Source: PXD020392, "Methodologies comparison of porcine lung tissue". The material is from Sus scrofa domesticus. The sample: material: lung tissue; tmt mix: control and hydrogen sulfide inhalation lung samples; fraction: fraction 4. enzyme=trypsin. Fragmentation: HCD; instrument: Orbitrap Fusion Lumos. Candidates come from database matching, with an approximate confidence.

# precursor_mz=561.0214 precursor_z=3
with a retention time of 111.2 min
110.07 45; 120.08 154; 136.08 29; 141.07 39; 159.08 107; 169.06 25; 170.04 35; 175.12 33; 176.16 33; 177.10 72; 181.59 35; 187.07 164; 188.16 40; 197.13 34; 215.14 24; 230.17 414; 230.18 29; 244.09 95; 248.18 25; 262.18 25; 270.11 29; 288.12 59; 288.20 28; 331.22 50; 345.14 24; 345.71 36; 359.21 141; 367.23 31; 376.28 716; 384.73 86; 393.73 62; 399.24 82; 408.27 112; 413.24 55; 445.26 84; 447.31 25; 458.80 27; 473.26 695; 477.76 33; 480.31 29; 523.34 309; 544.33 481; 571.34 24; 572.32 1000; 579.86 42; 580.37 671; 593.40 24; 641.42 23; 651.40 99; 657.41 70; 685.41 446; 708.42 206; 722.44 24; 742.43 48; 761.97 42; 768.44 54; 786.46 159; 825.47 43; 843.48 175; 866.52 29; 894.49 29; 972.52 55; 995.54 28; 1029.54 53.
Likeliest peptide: [TMT6plex]-K[TMT6plex]LDTLEFK[TMT6plex] (confidence 0.95)
Error: -0.4 ppm | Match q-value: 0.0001 | Protein: Round spermatid basic protein 1 like (RSBN1L, A0A4X1SD90) | Protein's organism: Sus scrofa | Observed mass: 1680.042 Da | Residues whose order the peaks leave open: K1-D3, L5-E6
Annotated peaks: 376.28 [y1] | 230.17 [intact tag] | 523.34 [y2] | 120.08 [immonium F] | 408.27 [b3++] | 579.86 [b6++] | 866.52 [y5] | 458.80 [b4++] | 262.18 [y2++]
Probably mixed in: [TMT6plex]-ENVLTGEGAGFK[TMT6plex] [z=3] - 473.26 [b2] | 572.32 [b3] | 580.37 [y3] | 651.40 [y4] | 685.41 [b4] | 708.42 [y5] | 786.46 [b5] | 843.48 [b6] | 894.49 [y7] | 972.52 [b7] | 995.54 [y8] | 1029.54 [b8]